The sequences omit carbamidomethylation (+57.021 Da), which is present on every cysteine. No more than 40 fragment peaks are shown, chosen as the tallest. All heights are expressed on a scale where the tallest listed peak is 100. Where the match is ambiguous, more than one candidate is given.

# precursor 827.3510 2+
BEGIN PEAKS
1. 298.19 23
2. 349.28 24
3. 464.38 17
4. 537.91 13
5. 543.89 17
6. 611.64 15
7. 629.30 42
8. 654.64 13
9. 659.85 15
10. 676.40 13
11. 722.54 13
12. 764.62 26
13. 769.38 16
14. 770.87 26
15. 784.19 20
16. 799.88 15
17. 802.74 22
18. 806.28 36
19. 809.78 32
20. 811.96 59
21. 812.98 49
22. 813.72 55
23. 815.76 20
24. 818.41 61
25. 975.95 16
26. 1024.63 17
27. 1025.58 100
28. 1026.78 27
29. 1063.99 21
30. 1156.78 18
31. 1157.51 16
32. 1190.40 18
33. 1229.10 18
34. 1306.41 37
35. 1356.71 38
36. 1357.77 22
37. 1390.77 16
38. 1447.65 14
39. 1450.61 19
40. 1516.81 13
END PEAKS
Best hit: HCSLMPDSVYN[+0.9840]SSR
Est. probability: 95%
Modifications: deamidation on N11
Error: -2.9 ppm
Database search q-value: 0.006
Measured neutral mass: 1652.687 Da
Ion assignments: b2 298.19 | y3 349.28 | y4 464.38 | b5 629.30 | precursor-H2O(2+) 818.41 | y9 1025.58 | y10 1156.78 | y12 1356.71 | y12 M+1 1357.77 | y13 1516.81

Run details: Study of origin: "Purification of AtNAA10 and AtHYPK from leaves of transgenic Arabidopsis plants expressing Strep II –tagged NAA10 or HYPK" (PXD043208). Species of origin: Arabidopsis thaliana. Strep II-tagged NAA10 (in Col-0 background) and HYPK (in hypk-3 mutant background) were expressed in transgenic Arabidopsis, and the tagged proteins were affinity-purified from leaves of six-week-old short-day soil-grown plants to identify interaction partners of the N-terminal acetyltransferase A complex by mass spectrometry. Sample conditions: material: leaf; time: 6 weeks after germination; medium: soil, short-day; extract: Strep-Tactin XT affinity pull-down eluate. The proteins were cleaved with trypsin. The mass spectrometer used was Q Exactive HF, with CID as the fragmentation method. Low-resolution MS/MS; allow 0.5 m/z on fragment masses.